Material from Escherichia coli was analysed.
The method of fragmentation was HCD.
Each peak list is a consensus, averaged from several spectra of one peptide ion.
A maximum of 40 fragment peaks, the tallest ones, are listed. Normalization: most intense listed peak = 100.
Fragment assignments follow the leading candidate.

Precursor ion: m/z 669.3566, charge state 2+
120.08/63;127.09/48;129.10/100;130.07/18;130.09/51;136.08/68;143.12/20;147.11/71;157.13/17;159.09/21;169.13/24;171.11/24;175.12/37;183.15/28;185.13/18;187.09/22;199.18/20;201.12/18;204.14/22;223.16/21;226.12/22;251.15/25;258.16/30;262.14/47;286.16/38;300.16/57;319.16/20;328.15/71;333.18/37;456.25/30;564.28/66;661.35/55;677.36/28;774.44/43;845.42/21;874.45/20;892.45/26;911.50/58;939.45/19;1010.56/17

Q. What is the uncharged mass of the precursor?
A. 1336.699 Da, from (m/z − 1.00728) × 2.

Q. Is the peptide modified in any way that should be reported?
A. Yes, as follows: formylation on the N-terminus.

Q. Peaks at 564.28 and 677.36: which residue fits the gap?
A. The observed gap, 113.08, agrees with the residue mass of leucine or isoleucine (L/I), 113.08.

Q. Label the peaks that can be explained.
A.
147.11  y1 +K
262.14  y2 +D
333.18  y3 +A
661.35  y6 +SQI
774.44  y7 +I
911.50  y8 +H
456.25  y8 2+
1010.56  y9 +V
328.15  b3 +(fo)-EGL
564.28  b5 +VH
677.36  b6 +I
892.45  b8 +SQ
129.10  y1-H2O
130.09  y1-NH3
874.45  b8-H2O
300.16  a3
143.12  int GL-CO
157.13  int IA-CO
171.11  int GL
185.13  int IA
201.12  int IS
223.16  int HI-CO
251.15  int HI

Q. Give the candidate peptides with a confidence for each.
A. {"(fo)-EGLVHISQIADK": "firm, 99%"}

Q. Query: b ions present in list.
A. b3, b5, b6 and b8.

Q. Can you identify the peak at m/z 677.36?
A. The peak at m/z 677.36 is assigned to b6, which represents the first 6 residues (EGLVHI), charge 1+.

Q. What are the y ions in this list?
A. y1, y2, y3, y6, y7, y8 and y9.